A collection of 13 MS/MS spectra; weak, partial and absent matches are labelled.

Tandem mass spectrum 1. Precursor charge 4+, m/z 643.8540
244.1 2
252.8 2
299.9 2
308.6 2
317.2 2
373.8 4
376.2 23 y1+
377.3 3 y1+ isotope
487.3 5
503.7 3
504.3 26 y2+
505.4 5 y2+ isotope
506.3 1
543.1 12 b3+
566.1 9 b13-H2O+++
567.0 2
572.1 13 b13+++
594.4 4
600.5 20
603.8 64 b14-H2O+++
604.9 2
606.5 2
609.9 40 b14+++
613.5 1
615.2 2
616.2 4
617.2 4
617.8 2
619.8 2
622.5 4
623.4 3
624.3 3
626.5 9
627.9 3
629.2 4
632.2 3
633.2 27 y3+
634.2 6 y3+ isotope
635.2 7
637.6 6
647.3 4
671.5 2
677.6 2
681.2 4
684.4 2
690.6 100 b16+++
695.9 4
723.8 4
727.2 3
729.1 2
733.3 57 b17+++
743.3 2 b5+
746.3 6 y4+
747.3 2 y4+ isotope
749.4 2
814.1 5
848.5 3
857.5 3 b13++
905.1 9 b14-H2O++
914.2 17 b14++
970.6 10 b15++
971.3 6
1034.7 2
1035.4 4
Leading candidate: [+229.1629]-LAEAEMHVHHLESLLEQK[+229.1629]
Est. probability: 0.99
Competing matches: none in contention
Theoretical neutral mass: 2571.3885 Da; From protein: ELKS/Rab6-interacting/CAST family member 1 (Erc1, Q99MI1); Order not shown by the fragments: L1-E3, A4-E5, M6-S13

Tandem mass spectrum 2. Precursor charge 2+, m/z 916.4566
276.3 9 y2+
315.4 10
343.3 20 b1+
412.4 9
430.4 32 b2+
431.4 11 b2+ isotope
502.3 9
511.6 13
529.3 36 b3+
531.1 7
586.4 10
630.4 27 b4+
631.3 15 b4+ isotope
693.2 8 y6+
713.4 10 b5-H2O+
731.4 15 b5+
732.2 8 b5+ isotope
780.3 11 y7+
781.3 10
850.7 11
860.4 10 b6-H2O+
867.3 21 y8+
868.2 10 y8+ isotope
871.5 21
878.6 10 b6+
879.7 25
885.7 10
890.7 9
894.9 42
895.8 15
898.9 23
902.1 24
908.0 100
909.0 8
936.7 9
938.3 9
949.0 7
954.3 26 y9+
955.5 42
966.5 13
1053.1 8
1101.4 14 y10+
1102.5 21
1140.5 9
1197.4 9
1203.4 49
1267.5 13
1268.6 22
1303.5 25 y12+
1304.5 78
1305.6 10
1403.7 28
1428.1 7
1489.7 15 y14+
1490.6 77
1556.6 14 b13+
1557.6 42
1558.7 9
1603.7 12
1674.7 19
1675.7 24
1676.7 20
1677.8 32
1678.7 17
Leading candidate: [+229.1629]-LSVTTFSSSGAC[+57.0215]ETR
Est. probability: 0.99
Competing matches: none in contention
Theoretical neutral mass: 1830.8985 Da; From protein: Receptor-type tyrosine-protein phosphatase O (Ptpro, E9Q612); Order not shown by the fragments: G10-E13, T14-R15

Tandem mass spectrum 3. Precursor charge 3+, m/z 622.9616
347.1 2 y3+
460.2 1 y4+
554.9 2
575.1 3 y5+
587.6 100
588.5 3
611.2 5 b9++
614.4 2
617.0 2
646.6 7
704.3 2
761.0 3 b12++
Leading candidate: [+229.1629]-SETC[+57.0215]TGQDLADLGDR
Est. probability: 0.90
Competing matches: none in contention
Theoretical neutral mass: 1865.8628 Da; From protein: Testican-2 (Spock2, Q9ER58); Order not shown by the fragments: S1-L9, G13-R15

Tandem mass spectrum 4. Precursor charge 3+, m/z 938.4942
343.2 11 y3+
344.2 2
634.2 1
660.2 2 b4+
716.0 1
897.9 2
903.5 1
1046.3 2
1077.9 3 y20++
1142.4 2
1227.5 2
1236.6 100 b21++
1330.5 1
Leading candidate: [+229.1629]-DGEEGPTTALTFLYLPRPPADPAR
Est. probability: 0.60
Competing matches: none in contention

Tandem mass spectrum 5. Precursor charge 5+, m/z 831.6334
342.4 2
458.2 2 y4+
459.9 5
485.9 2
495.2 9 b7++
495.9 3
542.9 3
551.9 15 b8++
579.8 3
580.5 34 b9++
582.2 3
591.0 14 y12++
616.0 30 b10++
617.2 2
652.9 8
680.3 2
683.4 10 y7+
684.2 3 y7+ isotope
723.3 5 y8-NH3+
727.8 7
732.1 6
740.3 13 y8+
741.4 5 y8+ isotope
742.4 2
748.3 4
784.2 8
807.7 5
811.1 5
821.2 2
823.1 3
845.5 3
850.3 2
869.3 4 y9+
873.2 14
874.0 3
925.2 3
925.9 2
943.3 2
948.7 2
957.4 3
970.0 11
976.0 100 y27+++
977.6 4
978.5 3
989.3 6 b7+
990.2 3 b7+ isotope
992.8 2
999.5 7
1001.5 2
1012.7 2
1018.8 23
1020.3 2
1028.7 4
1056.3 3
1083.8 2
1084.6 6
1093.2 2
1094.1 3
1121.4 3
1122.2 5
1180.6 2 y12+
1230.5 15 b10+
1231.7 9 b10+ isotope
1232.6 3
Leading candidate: [+229.1629]-EEETEAAIGAPPAAPEGPETK[+229.1629]PVLMPLTEGPGAEGPR
Est. probability: 0.90
Competing matches: none in contention
Theoretical neutral mass: 4153.1295 Da; From protein: Transcription intermediary factor 1-beta (Trim28, Q62318); Order not shown by the fragments: E1-A7, P11-M25, P26-T28, P31-A33, E34-R37

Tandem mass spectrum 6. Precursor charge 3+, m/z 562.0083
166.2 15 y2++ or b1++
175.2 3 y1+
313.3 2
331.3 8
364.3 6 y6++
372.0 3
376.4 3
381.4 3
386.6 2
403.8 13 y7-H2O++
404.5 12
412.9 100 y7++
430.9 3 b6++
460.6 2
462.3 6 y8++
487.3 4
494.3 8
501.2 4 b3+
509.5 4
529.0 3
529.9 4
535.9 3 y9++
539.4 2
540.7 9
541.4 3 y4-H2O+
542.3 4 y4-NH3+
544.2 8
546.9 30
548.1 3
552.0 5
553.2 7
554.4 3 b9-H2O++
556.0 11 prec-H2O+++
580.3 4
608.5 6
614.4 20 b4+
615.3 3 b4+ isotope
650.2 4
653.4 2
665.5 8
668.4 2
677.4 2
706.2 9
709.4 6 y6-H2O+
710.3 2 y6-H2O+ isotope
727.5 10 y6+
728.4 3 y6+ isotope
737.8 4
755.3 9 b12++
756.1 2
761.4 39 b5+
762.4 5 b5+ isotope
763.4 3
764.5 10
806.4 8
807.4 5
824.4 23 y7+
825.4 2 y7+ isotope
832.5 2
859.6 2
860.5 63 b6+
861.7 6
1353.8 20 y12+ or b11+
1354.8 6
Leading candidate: [+229.1629]-TGLLFVPPAIDRR
Est. probability: 0.99
Competing matches: none in contention
Theoretical neutral mass: 1683.0035 Da; From protein: Leucine-rich repeat and fibronectin type III domain-containing protein 1 (Lrfn1, Q2WF71); Order not shown by the fragments: T1-L3, P8-R12

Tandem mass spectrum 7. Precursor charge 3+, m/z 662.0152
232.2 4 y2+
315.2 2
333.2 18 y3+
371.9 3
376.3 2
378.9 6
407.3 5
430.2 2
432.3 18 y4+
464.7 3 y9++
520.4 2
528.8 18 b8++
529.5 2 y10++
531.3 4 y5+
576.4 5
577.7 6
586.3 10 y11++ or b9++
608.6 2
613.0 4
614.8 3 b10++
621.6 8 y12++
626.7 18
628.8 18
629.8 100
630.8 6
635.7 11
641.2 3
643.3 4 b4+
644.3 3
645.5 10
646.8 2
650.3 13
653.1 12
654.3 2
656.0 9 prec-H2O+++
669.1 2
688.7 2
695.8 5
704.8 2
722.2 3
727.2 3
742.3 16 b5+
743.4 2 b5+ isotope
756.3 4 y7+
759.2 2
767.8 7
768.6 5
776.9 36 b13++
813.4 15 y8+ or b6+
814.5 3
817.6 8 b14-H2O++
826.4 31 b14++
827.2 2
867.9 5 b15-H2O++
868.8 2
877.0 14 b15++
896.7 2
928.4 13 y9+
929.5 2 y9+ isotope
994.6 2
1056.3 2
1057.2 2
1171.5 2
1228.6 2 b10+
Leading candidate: [+229.1629]-INDAVANEDGPQVVTGR
Est. probability: 0.99
Competing matches: none in contention
Theoretical neutral mass: 1983.0224 Da; From protein: Membrane-associated phosphatidylinositol transfer protein 2 (Pitpnm2, Q6ZPQ6); Order not shown by the fragments: I1-A4, A6-N7, D9-G10, P11-Q12, G16-R17

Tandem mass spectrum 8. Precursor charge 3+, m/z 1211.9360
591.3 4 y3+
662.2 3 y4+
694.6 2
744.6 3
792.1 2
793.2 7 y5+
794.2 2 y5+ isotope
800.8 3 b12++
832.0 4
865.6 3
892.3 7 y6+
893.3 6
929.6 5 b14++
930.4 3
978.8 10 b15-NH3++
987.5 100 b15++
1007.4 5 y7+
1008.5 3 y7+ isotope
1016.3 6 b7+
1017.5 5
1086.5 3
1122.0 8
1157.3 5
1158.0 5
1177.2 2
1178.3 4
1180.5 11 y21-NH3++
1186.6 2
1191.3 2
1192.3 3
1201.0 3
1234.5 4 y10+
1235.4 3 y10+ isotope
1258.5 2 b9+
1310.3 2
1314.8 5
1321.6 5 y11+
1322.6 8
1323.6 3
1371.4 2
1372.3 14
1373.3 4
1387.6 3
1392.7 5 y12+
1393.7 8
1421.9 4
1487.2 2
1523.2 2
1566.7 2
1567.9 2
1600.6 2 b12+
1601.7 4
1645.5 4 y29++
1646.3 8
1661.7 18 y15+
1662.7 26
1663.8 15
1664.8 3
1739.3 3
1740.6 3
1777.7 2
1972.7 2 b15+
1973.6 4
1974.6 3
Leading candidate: [+229.1629]-DRPSESDELQTIQEDPTAASGGLDVMASQK[+229.1629]
Est. probability: 0.99
Competing matches: none in contention
Theoretical neutral mass: 3632.7881 Da; From protein: Myelin basic protein (Mbp, P04370); Order not shown by the fragments: R2-D7, E8-L9, Q10-I12, Q13-E14, P16-A18, G21-L23, S28-K30

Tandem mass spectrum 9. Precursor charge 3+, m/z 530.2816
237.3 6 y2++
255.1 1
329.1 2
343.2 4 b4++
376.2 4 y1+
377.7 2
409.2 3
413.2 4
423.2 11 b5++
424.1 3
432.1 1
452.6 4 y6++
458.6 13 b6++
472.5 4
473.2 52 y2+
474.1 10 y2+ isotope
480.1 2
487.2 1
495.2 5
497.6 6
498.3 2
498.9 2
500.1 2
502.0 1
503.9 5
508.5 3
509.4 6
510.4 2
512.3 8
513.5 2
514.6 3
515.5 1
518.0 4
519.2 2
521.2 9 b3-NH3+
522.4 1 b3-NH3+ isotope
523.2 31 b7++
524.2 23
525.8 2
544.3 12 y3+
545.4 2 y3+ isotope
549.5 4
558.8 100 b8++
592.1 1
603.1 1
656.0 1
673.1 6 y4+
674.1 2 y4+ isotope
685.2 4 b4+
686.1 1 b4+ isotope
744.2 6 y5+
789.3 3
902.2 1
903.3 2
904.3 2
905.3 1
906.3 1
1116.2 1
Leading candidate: [+229.1629]-GHNFC[+57.0215]AEAPK[+229.1629]
Est. probability: 0.99
Competing matches: none in contention
Theoretical neutral mass: 1587.8233 Da; From protein: Protein kinase C-binding protein NELL1 (Nell1, Q2VWQ2); Order not shown by the fragments: G1-F4

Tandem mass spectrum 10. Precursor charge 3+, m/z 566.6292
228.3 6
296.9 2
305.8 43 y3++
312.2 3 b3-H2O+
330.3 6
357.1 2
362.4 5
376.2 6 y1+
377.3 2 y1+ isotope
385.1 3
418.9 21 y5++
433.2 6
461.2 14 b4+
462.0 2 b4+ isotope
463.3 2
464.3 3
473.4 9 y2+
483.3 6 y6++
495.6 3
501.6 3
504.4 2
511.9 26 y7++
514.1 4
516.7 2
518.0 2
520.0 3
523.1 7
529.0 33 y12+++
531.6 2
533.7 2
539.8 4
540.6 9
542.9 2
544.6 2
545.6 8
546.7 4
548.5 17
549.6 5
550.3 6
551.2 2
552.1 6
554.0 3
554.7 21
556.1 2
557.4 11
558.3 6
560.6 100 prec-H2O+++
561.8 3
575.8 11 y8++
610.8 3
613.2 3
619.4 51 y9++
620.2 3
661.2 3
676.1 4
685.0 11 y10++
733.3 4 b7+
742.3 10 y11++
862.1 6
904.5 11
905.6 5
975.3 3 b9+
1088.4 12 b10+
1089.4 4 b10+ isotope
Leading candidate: [+42.0106]-ATDMSQGELIHPK[+229.1629]
Est. probability: 0.99
Competing matches: none in contention
Theoretical neutral mass: 1696.8657 Da; From protein: Heterochromatin protein 1-binding protein 3 (Hp1bp3, Q3TEA8); Order not shown by the fragments: none

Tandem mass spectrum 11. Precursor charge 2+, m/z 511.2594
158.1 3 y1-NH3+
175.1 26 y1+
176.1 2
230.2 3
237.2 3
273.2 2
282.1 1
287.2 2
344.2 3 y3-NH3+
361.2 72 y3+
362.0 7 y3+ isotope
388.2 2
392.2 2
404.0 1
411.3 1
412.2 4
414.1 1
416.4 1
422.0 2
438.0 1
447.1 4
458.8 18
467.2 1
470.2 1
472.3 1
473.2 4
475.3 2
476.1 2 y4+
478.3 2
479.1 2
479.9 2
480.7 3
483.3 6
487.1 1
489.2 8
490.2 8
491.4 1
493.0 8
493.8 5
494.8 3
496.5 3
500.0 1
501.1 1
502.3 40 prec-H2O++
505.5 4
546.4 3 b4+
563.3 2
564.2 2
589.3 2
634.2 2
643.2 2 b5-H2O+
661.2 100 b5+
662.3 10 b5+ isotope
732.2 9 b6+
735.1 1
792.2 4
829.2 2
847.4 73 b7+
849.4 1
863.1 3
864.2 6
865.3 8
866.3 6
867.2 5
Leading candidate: [+229.1629]-GTASDADR
Est. probability: 0.99
Competing matches: none in contention
Theoretical neutral mass: 1020.5039 Da; From protein: Regulating synaptic membrane exocytosis protein 1 (Rims1, Q99NE5); Order not shown by the fragments: G1-S4

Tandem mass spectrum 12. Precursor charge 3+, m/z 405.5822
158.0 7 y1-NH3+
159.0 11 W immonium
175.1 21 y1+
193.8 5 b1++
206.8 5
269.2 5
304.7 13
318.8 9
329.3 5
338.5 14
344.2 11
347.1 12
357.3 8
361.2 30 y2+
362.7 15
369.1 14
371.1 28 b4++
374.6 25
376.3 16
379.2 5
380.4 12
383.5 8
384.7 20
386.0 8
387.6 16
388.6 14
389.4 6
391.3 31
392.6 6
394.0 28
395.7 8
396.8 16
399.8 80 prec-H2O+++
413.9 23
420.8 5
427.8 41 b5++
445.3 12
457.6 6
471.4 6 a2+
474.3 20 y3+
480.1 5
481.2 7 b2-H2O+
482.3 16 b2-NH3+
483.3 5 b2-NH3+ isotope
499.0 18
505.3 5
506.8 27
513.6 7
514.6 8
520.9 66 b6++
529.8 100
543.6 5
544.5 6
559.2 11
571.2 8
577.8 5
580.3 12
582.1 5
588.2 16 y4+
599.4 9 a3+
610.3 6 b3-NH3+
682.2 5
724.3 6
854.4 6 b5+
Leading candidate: [+229.1629]-RLQNLWR
Est. probability: 0.99
Competing matches: none in contention
Theoretical neutral mass: 1213.7247 Da; From protein: Transcription elongation factor SPT5 (Supt5h, O55201); Order not shown by the fragments: L2-Q3

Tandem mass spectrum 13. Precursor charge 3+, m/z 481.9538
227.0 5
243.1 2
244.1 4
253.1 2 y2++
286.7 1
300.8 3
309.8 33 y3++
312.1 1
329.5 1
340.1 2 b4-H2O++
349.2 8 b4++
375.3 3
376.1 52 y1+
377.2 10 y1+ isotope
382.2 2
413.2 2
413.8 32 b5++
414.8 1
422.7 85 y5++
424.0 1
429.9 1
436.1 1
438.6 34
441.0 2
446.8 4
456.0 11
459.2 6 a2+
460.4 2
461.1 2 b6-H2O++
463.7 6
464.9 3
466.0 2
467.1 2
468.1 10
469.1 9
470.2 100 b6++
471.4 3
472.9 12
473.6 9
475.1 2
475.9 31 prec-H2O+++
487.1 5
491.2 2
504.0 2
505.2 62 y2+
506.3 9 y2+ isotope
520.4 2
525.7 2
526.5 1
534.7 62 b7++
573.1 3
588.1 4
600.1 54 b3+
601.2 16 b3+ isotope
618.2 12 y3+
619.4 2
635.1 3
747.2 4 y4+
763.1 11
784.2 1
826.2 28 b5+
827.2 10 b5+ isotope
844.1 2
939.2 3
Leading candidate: [+229.1629]-EQLPELEK[+229.1629]
Est. probability: 0.99
Competing matches: none in contention
Theoretical neutral mass: 1442.8386 Da; From protein: Rap guanine nucleotide exchange factor 4 (Rapgef4, Q9EQZ6); Order not shown by the fragments: E1-L3

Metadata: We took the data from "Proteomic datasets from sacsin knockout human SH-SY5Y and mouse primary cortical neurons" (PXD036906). The sample derives from Mus musculus. Digestion enzyme: trypsin. Fragmented by CID. Expect fragment mass errors of up to 0.5 m/z.